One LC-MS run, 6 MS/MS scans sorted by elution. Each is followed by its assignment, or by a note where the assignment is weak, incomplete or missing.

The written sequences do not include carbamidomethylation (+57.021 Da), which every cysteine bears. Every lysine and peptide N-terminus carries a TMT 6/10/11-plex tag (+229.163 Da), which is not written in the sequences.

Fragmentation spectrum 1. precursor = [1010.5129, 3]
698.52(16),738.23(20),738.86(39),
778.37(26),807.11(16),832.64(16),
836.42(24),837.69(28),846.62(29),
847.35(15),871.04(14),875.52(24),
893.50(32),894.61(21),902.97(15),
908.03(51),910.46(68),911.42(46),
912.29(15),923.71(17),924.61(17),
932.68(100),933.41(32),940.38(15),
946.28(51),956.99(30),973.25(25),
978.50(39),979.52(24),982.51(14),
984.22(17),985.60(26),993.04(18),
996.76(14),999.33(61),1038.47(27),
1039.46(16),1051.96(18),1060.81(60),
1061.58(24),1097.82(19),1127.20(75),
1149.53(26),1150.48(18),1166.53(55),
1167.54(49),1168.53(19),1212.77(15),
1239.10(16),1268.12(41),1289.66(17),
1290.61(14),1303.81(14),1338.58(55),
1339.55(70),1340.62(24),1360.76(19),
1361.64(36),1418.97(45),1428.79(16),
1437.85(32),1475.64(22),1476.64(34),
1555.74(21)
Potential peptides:
- GHNGLQGLP(ox)GIAGHHGDQGAP(ox)GSVGPAGPR, probability 0.35
Matched peaks:
  910.46 y10
  1038.47 y12
  1166.53 y13
  1338.58 y15
  1475.64 y16
  738.23 y16^2
  807.11 y17^2
  871.04 y19^2
  1097.82 y24^2
  1303.81 y28^2
  836.42 b6
  893.50 b7
  1289.66 b11
  1360.76 b12
  846.62 b15^2
  932.68 b17^2
  996.76 b18^2
  1060.81 b20^2
  1239.10 b24^2
  1149.53 y13-NH3
  894.61 b7 M+1
  911.42 y10 M+1
  1039.46 y12 M+1
  1150.48 y13-NH3 M+1
  1167.54 y13 M+1
  1290.61 b11 M+1

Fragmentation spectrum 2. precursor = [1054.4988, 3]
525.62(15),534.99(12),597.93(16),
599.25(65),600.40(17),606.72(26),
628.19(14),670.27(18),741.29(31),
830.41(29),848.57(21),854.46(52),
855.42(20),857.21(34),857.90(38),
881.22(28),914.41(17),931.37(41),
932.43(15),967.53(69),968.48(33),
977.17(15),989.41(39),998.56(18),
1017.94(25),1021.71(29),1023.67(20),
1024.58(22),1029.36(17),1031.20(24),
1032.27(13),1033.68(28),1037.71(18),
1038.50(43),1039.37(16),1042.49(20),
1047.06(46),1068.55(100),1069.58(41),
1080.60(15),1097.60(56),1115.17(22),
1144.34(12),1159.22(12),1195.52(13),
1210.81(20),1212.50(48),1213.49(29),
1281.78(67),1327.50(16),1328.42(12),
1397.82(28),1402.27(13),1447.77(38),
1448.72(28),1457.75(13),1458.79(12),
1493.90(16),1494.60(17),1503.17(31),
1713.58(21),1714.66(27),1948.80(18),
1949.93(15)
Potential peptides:
- HTCILITPPANPCEDGSHTCAPAGQAR via the M+1 peak, probability 0.70
Matched peaks:
  599.25 y6
  670.27 y7
  830.41 y8
  931.37 y9
  1212.50 y12
  606.72 y12^2
  1327.50 y13
  1713.58 y16
  857.21 y16^2
  998.56 y19^2
  1097.60 y21^2
  1210.81 y23^2
  1397.82 y26^2
  628.19 b3
  741.29 b4
  854.46 b5
  967.53 b6
  1447.77 b11
  1948.80 b15
  1281.78 b21^2
  1493.90 b26^2
  1195.52 y12-NH3
  534.99 b7^2 or y10^2
  914.41 y17^2 or y9-NH3
  1047.06 y20^2 or b17^2
  1068.55 b7 or y10
  600.40 y6 M+1
  855.42 b5 M+1
  932.43 y9 M+1
  968.48 b6 M+1
  1213.49 y12 M+1
  1328.42 y13 M+1
  1448.72 b11 M+1
  1714.66 y16 M+1
  1949.93 b15 M+1

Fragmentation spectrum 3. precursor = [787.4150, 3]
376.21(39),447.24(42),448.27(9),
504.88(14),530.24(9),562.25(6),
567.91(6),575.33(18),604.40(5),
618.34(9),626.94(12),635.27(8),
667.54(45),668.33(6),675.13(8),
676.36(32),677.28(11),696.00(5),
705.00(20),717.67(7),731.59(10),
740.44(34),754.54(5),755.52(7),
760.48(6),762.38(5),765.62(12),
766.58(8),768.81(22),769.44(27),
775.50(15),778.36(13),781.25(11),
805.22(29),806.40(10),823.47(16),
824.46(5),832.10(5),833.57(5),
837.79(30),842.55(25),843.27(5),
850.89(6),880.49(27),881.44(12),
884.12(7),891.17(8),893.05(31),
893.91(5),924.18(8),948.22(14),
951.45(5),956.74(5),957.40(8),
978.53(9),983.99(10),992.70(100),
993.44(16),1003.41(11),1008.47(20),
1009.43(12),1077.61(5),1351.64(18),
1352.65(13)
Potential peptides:
- AAVNGYSGSDTVGAGFTQAK via the M+1 peak, probability 0.98
Matched peaks:
  376.21 y1
  447.24 y2
  575.33 y3
  676.36 y4
  823.47 y5
  880.49 y6
  951.45 y7
  1008.47 y8
  504.88 y8^2
  778.36 y14^2
  626.94 b11^2
  1351.64 b12
  705.00 b13^2
  740.44 b14^2
  842.55 b16^2
  893.05 b17^2
  957.40 b18^2
  992.70 b19^2
  667.54 b12-H2O^2
  696.00 b13-H2O^2
  833.57 b16-H2O^2
  884.12 b17-H2O^2
  768.81 b15^2 or y14-H2O^2
  781.25 prec-H2O^3
  448.27 y2 M+1
  677.28 y4 M+1
  824.46 y5 M+1
  881.44 y6 M+1
  1009.43 y8 M+1
  1352.65 b12 M+1

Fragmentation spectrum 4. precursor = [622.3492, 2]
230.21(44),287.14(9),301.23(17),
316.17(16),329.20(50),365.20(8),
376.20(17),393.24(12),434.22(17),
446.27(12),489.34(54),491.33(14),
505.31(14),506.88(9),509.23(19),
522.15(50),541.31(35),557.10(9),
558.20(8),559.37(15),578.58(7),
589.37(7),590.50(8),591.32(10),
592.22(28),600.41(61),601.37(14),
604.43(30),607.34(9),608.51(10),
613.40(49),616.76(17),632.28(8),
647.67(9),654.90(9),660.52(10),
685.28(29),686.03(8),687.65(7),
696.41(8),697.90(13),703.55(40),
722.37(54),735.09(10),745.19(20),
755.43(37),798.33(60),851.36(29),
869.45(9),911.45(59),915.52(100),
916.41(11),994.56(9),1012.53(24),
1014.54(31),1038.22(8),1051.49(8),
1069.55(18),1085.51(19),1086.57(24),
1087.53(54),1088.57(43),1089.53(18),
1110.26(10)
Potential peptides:
- YQ(deam)YLLTGR, probability 0.99
Matched peaks:
  446.27 y4
  559.37 y5
  722.37 y6
  851.36 y7
  393.24 b1
  522.15 b2
  685.28 b3
  798.33 b4
  911.45 b5
  1012.53 b6
  1069.55 b7
  994.56 b6-H2O
  1051.49 b7-H2O
  365.20 a1
  613.40 prec-H2O^2

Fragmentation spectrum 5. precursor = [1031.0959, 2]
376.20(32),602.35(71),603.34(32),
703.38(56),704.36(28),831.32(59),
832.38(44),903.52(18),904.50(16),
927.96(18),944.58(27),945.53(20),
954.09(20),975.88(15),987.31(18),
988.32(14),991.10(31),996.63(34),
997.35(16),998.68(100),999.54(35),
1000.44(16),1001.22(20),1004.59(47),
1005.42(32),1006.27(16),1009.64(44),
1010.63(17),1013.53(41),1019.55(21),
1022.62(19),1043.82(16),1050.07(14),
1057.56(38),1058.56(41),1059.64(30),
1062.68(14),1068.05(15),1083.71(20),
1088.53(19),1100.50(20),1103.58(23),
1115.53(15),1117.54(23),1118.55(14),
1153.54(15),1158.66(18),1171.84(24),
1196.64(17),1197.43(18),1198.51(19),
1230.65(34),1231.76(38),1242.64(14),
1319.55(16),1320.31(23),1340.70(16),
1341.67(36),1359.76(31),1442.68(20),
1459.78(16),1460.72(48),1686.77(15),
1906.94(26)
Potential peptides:
- GISQTN(deam)LITTVTPEK, probability 0.70
- GISQ(deam)TNLITTVTPEK, probability 0.25
The site of the modification is ambiguous.
Matched peaks (top candidate):
  376.20 y1
  602.35 y3
  703.38 y4
  903.52 y6
  1004.59 y7
  1117.54 y8
  1230.65 y9
  831.32 b6
  944.58 b7
  1057.56 b8
  1158.66 b9
  1459.78 b12
  1100.50 y8-NH3
  1242.64 b10-NH3
  1340.70 b11-H2O
  1341.67 b11-NH3
  1442.68 b12-NH3
  603.34 y3 M+1
  704.36 y4 M+1
  945.53 b7 M+1
  1005.42 y7 M+1
  1118.55 y8 M+1

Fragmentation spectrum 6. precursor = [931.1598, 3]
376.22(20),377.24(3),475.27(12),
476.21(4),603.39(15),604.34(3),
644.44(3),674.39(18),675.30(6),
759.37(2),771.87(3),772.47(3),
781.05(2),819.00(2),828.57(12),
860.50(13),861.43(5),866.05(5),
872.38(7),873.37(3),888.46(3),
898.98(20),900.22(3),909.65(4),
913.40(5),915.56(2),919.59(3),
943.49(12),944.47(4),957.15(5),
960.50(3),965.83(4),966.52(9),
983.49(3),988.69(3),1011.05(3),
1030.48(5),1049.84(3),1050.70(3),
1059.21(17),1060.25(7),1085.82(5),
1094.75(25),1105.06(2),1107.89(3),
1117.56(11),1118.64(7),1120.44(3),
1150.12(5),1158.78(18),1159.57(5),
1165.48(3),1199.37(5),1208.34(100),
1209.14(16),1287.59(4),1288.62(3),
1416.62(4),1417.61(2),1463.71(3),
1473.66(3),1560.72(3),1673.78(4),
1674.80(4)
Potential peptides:
- LSQNSLASQEEGSLGEAWAQVK via the M+1 peak, probability 0.85
Matched peaks:
  376.22 y1
  475.27 y2
  603.39 y3
  674.39 y4
  860.50 y5
  1117.56 y8
  759.37 b5
  943.49 b7
  1030.48 b8
  1287.59 b10
  1416.62 b11
  1473.66 b12
  1560.72 b13
  781.05 b13^2
  1673.78 b14
  866.05 b15^2
  965.83 b17^2
  1059.21 b18^2
  1094.75 b19^2
  1158.78 b20^2
  1208.34 b21^2
  771.87 b13-H2O^2
  828.57 b14-H2O^2
  377.24 y1 M+1
  476.21 y2 M+1
  604.34 y3 M+1
  675.30 y4 M+1
  861.43 y5 M+1
  944.47 b7 M+1
  1118.64 y8 M+1
  1288.62 b10 M+1
  1417.61 b11 M+1
  1674.80 b14 M+1

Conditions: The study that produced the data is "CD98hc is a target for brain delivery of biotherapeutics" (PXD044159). The material is from Homo sapiens. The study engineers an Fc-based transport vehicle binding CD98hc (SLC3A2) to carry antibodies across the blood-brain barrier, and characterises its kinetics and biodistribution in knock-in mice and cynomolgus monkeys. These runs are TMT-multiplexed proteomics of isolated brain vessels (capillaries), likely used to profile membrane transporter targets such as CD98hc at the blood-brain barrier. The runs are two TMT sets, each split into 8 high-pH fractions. Cleavage enzyme: trypsin. The peptide ions were fragmented by CID; the mass spectrometer was Orbitrap Fusion. MS2 resolution: low (0.5 m/z tolerance).